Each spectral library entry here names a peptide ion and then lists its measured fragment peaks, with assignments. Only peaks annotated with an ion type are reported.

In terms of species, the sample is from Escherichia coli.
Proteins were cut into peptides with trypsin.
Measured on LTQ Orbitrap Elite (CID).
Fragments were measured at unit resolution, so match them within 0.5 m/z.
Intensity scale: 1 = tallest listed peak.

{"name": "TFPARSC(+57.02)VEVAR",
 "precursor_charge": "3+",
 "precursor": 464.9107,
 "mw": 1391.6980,
 "mz": [174.93, 229.02, 287.11, 345.11, 451.18, 456.12, 474.21, 475.33, 524.73, 573.26, 660.43, 820.37],
 "int": [0.09, 0.04, 0.10, 0.69, 0.16, 0.06, 1.00, 0.16, 0.14, 0.15, 0.02, 0.11],
 "annotation": ["y1", "y2-NH3", "b5++ or y5++", "y3", "b8-H2O++", "y4-H2O", "y4", "y4 13C", "b9++ or y9++", "y5 or b5", "b6", "y7 or b7"]}
How sure: near certain, 98%

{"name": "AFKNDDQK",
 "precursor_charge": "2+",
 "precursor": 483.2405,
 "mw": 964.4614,
 "mz": [146.95, 191.03, 219.02, 257.11, 275.09, 347.17, 374.26, 390.13, 391.17, 443.12, 447.76, 461.15, 505.18, 576.26, 619.24, 620.40, 674.22, 691.27, 692.31, 747.38, 748.31, 819.29],
 "int": [0.10, 0.34, 0.10, 0.52, 0.93, 0.06, 0.09, 0.15, 0.04, 0.03, 0.09, 0.05, 0.07, 0.15, 0.42, 0.12, 0.05, 1.00, 0.32, 0.35, 0.10, 0.03],
 "annotation": ["y1", "a2", "b2", "y2-H2O", "y2", "b3", "y6++", "y3", "y3 13C", "b4-H2O", "y7++", "b4", "y4", "b5", "y5", "y5 13C", "b6-NH3", "b6", "b6 13C", "y6", "y6 13C", "b7"]}
How sure: near certain, 99%